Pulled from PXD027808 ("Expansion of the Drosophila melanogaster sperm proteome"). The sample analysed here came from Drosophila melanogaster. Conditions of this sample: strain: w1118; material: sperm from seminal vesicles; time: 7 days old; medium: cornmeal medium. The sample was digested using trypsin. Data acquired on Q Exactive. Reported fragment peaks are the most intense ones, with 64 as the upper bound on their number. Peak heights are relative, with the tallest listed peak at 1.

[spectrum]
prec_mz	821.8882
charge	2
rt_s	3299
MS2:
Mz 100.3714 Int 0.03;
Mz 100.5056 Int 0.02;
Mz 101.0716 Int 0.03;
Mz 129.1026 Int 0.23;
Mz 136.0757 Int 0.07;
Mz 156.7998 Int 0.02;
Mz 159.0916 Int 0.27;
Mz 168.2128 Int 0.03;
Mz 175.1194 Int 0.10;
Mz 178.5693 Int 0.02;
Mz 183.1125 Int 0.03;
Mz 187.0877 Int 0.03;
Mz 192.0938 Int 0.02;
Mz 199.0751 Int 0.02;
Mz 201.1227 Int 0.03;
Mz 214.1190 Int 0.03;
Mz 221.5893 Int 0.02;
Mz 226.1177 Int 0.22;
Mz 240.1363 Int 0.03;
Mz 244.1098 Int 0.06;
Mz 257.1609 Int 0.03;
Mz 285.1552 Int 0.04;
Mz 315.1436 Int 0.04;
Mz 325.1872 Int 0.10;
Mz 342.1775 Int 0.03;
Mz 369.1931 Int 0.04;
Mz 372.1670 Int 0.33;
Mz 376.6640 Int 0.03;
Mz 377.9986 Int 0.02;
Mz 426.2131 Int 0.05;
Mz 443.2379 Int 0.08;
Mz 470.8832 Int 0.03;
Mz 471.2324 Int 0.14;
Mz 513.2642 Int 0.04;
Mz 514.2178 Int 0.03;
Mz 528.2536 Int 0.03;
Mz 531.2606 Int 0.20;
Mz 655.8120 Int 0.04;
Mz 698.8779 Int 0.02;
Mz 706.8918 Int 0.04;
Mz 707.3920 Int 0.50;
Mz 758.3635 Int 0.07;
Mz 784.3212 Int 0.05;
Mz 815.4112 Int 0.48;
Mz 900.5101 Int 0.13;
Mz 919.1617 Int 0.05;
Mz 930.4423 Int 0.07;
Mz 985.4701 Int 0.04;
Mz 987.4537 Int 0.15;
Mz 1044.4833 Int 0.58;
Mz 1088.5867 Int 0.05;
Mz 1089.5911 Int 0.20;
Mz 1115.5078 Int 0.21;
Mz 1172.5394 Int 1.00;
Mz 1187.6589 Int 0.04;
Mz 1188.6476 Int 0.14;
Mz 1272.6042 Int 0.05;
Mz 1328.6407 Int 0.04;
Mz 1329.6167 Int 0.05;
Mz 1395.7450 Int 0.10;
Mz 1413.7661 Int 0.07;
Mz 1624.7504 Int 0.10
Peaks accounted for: 101.07 [a2], 159.09 [imm(W)], 175.12 [y1], 214.12 [int. GVG], 244.11 [int. WG], 285.16 [int. GVGA], 315.14 [b3], 372.17 [b4], 443.24 [a5], 471.23 [b5], 528.25 [b6], 531.26 [y7], 655.81 [y18-H2O 2+], 815.41 [y11], 930.44 [y12], 987.45 [y13], 1044.48 [y14], 1115.51 [y15], 1172.54 [y16], 1328.64 [y18]
Leading candidate: GAWGVGAGGDGGGIGGGGGAR
Reliability: 99%
Other possibilities: none in contention
Mods: none; Formula: C67H103N25O24; Calculated monoisotopic mass: 1641.7608 Da; Mass error: +0.6 ppm; Intensity explained: 58%; Bonds covered: 10 of 20; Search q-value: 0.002; Organism: Drosophila melanogaster